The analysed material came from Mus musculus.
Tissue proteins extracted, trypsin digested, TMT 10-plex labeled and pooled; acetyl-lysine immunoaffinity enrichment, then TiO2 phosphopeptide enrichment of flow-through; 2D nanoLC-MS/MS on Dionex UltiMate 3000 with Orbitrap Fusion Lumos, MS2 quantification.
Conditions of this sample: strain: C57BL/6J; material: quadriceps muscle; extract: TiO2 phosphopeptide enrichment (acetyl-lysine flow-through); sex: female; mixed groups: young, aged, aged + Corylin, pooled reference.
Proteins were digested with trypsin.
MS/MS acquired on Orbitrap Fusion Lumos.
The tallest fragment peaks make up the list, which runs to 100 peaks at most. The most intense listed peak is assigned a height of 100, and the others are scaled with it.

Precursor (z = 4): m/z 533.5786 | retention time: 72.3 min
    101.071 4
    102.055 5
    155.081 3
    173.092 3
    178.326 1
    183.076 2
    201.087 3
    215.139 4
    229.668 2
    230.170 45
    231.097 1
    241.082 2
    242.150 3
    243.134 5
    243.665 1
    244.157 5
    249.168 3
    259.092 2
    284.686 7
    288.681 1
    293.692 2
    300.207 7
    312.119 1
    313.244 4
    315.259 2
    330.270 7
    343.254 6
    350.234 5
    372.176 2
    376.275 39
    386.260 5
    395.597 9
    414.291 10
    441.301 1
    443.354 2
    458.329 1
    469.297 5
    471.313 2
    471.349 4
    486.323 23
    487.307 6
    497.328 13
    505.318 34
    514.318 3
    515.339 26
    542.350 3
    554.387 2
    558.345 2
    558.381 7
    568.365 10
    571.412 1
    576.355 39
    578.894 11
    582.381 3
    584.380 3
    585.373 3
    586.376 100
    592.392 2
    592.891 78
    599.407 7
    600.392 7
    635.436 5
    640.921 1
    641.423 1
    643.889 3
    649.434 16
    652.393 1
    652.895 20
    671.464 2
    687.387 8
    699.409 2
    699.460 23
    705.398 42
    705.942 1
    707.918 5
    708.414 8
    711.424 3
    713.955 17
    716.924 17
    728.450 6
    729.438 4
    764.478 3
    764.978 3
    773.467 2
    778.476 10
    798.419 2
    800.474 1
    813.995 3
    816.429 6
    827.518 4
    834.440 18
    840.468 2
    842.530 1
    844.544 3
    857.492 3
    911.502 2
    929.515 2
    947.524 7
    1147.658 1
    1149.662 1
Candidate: [TMT6plex]-LATALQK[TMT6plex]LEEAEK[TMT6plex] - confident
Mods: a TMT 6/10/11-plex tag on the N-terminus, a TMT 6/10/11-plex tag on K7 and a TMT 6/10/11-plex tag on K13
Formula: C87[13C]12H170N19[15N]3O28
Precursor mass error: -0.7 ppm
Bond coverage: 12 of 12
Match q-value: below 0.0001
Peaks accounted for: y1 +K[TMT6plex] at 376.275, y2 +E at 505.318, y3 +A at 576.355, y3++ at 288.681, y4 +E at 705.398, y5 +E at 834.440, y6 +L at 947.524, y7++ +K[TMT6plex] at 652.895, y8++ +Q at 716.924, y9++ +L at 773.467, b1 +[TMT6plex]-L at 343.254, b2 +A at 414.291, b3 +T at 515.339, b4 +A at 586.376, b5 +L at 699.460, b6 +Q at 827.518, b7++ +K[TMT6plex] at 592.891, b8++ +L at 649.434, b9++ +E at 713.955, b10++ +E at 778.476, b11++ +A at 813.995, y2-H2O at 487.307, y2-H2O++ at 244.157, y3-H2O at 558.345, y4-H2O at 687.387, y5-H2O at 816.429, y6-H2O at 929.515, y7-H2O++ at 643.889, y8-H2O++ at 707.918, y8-NH3++ at 708.414, y10-NH3++ at 800.474, b3-H2O at 497.328, b4-H2O at 568.365, b7-NH3++ at 584.380, b8-NH3++ at 640.921, a1 at 315.259, a4 at 558.381, a5 at 671.464, int(AT-H2O) at 155.081, int(AT) at 173.092, int(EA-H2O) at 183.076, int(EA) at 201.087, int(LE-CO) at 215.139, int(EE-CO) at 231.097, int(EE-H2O) at 241.082, int(LQ) at 242.150, int(LE) at 243.134, int(EE) at 259.092, int(LEE) at 372.176, int(K[TMT6plex]L-CO) at 443.354, int(QK[TMT6plex]-CO) at 458.329, int(K[TMT6plex]L) at 471.349, int(QK[TMT6plex]) at 486.323, int(K[TMT6plex]LE-H2O) at 582.381, int(LQK[TMT6plex]) at 599.407, int(K[TMT6plex]LE) at 600.392, int(QK[TMT6plex]LE) at 728.450, int(K[TMT6plex]LEE) at 729.438, Q immonium at 101.071, E immonium at 102.055, tag ion at 230.170, b8-NH3++ isotope at 641.423